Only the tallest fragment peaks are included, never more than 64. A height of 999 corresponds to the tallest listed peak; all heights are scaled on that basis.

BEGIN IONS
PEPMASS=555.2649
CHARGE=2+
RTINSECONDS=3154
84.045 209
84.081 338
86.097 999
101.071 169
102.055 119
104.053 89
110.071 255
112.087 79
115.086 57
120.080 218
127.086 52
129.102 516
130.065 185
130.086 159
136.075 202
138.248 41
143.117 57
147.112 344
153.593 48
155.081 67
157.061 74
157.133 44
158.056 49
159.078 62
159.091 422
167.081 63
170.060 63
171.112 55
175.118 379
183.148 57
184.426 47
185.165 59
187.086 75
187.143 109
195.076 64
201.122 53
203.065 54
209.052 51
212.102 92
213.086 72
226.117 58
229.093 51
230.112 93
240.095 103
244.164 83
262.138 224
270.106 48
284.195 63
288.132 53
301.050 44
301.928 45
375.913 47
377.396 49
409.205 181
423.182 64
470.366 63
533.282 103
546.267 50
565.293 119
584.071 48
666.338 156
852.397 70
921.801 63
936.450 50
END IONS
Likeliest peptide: QEWTGVFDK (prob. 99%)
Bonds covered: 5 of 8 | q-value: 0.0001 | Measured neutral mass: 1108.515 Da
Labelled peaks: 84.045 [Imm-E-H2O], 84.081 [Imm-K-NH3], 101.071 [a1+], 102.055 [Imm-E], 120.080 [Imm-F], 129.102 [y1-H2O+], 130.086 [y1-NH3+], 147.112 [y1+], 159.091 [Imm-W], 230.112 [a2+], 240.095 [b2-H2O+], 262.138 [y2+], 409.205 [y3+], 565.293 [y5+], 666.338 [y6+]

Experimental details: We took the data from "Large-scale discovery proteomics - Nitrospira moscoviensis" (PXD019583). The sample analysed here came from Nitrospira moscoviensis. Sample conditions: run type: fraction series; strain: M-1; genome: NZ_CP011801.1; material: cells; medium: NOB mineral salts medium with nitrite; setting: membrane bioreactor, steady state; extract: soluble protein fraction, high pH reversed-phase fractionated; fraction: high pH fraction 4. Proteolytic enzyme: trypsin. Measurements were performed with Q Exactive as the instrument.